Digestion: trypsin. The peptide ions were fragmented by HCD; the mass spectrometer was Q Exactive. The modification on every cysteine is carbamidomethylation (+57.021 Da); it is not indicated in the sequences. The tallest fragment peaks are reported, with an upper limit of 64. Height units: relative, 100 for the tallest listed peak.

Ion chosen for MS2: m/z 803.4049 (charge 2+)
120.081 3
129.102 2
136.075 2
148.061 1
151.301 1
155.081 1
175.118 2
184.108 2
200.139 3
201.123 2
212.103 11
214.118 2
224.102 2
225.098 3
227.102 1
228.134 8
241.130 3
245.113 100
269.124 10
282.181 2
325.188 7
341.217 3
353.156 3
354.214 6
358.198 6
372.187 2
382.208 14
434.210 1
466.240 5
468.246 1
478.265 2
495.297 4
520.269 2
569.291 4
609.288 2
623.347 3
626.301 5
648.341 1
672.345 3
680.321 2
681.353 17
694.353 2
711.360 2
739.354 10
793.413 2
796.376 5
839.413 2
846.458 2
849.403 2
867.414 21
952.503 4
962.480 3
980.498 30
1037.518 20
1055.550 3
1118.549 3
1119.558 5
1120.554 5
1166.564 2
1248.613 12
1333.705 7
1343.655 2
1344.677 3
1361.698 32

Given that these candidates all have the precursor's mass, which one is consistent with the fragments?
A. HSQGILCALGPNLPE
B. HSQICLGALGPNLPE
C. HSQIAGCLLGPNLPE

HSQICLGALGPNLPE, option B.

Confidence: 99%
Explained peaks: 148.061 y_1, 245.113 y_2, 358.198 y_3, 569.291 y_5, 225.098 b_2, 353.156 b_3, 466.240 b_4, 739.354 b_6, 796.376 b_7, 867.414 b_8, 434.210 b_8++, 980.498 b_9, 1037.518 b_10, 1248.613 b_12, 1361.698 b_13, 681.353 b_13++, 227.102 y_2-H2O, 609.288 y_6-NH3, 793.413 y_8-NH3, 849.403 b_8-H2O, 962.480 b_9-H2O, 1344.677 b_13-NH3, 672.345 b_13-H2O++, 711.360 a_6, 839.413 a_8, 952.503 a_9, 1333.705 a_13, 155.081 int GP, 184.108 int PN-CO, 200.139 int NL-CO, 212.103 int PN, 228.134 int NL, 269.124 int GPN, 325.188 int PNL, 382.208 int LGPN